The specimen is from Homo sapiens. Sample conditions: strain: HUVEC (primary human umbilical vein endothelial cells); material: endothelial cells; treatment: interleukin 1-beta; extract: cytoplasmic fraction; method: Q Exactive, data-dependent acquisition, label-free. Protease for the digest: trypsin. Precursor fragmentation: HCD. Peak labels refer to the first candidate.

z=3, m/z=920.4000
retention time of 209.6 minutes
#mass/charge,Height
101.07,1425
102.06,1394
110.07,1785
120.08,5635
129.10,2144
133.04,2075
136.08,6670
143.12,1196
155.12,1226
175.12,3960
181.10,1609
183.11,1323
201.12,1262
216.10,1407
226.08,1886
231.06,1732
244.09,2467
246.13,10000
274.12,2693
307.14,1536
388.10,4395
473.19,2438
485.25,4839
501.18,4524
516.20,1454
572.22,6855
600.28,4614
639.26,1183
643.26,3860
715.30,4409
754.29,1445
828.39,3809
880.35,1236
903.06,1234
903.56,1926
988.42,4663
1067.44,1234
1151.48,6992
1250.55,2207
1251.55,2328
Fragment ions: a(2) 246.13 | y(8) 1151.48 | Imm-Y 136.08 | Imm-F 120.08 | y(3) 485.25 | y(7) 988.42 | y(4) 600.28 | y(5) 715.30 | y(1) 175.12 | y(6) 828.39 | b(2) 274.12 | int. NE 244.09 | y(9)+i 1251.55 | y(9) 1250.55 | a(1) 133.04 | int. NE-H2O 226.08 | int. DD 231.06 | Imm-Q 101.07 | int. SQ 216.10 | Imm-E 102.06 | b(8) 880.35
Matches:
  C(cam)IGDESFALGSQNEVYC(cam)LDDFYR via the M+1 peak [90%]
Calculated mass: 2757.1687 Da | Explained intensity: 64% | Bonds covered: 10 of 22 | Source protein: Filamin-binding LIM protein 1 (FBLIM1, Q8WUP2) | Position in protein: 275-297 | Taxon: Homo sapiens | Measured neutral mass: 2758.178 Da (M+1 peak) | Order not fixed by the main ion series: C1-I2, G3-A8, L9-E14, F21-Y22